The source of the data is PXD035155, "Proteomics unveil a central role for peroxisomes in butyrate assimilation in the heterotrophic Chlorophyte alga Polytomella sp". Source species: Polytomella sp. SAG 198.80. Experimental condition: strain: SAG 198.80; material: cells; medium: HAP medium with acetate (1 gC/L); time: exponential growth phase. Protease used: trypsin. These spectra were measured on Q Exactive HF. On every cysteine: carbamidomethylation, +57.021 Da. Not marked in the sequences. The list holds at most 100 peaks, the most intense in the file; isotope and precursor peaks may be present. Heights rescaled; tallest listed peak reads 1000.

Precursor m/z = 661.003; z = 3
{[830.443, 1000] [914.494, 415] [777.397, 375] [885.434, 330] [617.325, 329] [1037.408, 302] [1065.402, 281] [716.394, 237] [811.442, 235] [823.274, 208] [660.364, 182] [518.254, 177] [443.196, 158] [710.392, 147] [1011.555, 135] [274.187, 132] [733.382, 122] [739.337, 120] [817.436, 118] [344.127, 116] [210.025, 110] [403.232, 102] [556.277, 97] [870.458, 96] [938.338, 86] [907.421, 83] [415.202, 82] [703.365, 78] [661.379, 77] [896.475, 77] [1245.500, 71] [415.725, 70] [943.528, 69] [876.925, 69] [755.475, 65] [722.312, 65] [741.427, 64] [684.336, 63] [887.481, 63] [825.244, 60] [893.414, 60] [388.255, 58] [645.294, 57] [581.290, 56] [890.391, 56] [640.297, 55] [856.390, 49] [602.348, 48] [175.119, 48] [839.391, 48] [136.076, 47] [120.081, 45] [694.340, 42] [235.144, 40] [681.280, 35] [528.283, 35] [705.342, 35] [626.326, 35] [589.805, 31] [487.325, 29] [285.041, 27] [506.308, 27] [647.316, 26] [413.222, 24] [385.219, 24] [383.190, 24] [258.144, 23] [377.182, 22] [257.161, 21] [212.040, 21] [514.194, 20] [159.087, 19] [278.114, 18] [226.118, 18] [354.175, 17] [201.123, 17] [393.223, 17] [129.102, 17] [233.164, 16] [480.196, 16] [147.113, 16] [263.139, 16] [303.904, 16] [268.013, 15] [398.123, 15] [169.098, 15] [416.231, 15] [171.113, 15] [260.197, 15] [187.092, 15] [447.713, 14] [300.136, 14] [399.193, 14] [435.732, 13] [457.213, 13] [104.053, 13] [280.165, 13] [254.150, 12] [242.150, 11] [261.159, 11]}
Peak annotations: 147.113 is y1 +K; 388.255 is y3 +LQ; 487.325 is y4 +V; 602.348 is y5 +D; 733.382 is y6 +M; 830.443 is y7 +P; 415.725 is y7(2+); 943.528 is y8 +L; 263.139 is b2 +VY; 377.182 is b3 +N; 739.337 is b7; 907.421 is b9 +PA; 129.102 is y1-18; 257.161 is y2-18; 258.144 is y2-17; 722.312 is b7-17; 235.144 is a2; 226.118 is internal AGP; 300.136 is internal PAM; 344.127 is internal PMD; 413.222 is internal PAML; 443.196 is internal PMDV; 457.213 is internal LPMD; 556.277 is internal PMDVL; 684.336 is internal PMDVLQ; 104.053 is immonium M; 120.081 is immonium F; 136.076 is immonium Y; 416.231 is y7(2+) iso1
Call: VYNFSAGPAMLPMDVLQK [confident]
Mods: none; Chemical formula: C90H141N21O25S2; Calculated monoisotopic mass: 1979.9849 Da; Explained intensity: 30%; Backbone bonds with an ion: 11 of 17; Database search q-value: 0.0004; Protein match: Phosphoserine aminotransferase (PPAR00522_LOCUS22059, A0A7S0VRF6); Observed mass: 1979.987 Da; Order not fixed by the main ion series: V1-Y2, F4-G7, P8-A9, L16-Q17